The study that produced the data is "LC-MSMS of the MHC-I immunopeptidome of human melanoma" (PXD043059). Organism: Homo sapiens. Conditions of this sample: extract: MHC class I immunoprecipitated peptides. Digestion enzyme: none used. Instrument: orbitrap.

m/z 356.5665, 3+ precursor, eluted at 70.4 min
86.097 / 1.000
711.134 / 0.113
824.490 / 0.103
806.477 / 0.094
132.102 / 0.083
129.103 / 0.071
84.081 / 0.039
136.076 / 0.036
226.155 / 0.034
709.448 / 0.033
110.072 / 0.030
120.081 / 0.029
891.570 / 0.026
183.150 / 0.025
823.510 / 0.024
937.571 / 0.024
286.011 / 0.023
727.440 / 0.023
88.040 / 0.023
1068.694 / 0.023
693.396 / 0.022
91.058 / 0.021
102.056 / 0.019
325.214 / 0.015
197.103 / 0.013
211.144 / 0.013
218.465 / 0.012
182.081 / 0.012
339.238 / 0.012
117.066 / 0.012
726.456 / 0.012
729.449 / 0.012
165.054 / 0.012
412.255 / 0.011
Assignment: LPKLKELNL (85%) / LPKLKENLL (5%)
The peaks leave doubt about the order of one residue pair.
PTMs: none | Formula: C50H90N12O13 | Precursor error: +2.5 ppm | Matched intensity: 61% | Measured neutral mass: 1066.678 Da | Order not fixed by the main ion series: L1-P2, L4-N8
Labelled peaks under the best match:
* 84.081 = Imm-K-NH3
* 86.097 = Imm-L/I
* 102.056 = Imm-E
* 132.102 = y1
* 183.150 = a2
* 211.144 = b2
* 226.155 = internal PK
* 339.238 = b3
* 729.449 = y6
* 937.571 = y8-NH3